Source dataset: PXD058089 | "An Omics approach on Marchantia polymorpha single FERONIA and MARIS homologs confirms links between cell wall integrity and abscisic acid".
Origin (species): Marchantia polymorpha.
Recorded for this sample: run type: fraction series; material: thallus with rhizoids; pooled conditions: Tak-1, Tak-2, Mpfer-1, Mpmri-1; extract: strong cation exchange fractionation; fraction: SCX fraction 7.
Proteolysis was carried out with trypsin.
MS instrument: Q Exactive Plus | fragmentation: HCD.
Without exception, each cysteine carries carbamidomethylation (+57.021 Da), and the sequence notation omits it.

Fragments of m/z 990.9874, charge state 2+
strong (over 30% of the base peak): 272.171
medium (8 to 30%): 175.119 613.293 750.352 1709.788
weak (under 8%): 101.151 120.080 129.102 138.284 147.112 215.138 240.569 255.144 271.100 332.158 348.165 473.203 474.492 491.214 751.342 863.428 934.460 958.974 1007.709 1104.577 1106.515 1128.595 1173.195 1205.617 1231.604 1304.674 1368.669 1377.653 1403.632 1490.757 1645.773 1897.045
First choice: IETM(ox)LGDTAVAIHPEDPR
Match confidence: confident
Alternative assignments: none close
Chemical formula: C84H137N23O30S | Theoretical neutral mass: 1979.9622 Da | Explained intensity: 81% | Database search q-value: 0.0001 | Protein match: valine--tRNA ligase (AXG93_1390s1080, A0A176W9S8) | Location: 333-350 | Precursor neutral mass: 1979.960 Da | Order not shown by the fragments: I1-M4, G6-D7, A9-V10, P14-D16
Assignments: y1 = 175.12; y2 = 272.17; y5 = 613.29; y6 = 750.35; y7 = 863.43; y8 = 934.46; y10 = 1104.58; y11 = 1205.62; y13 = 1377.65; y14 = 1490.76; b4 = 491.21; b12 = 1231.60; b13 = 1368.67; b16 = 1709.79; y2-NH3 = 255.14; b4-H2O = 473.20; b13-CH4SO = 1304.67; a2 = 215.14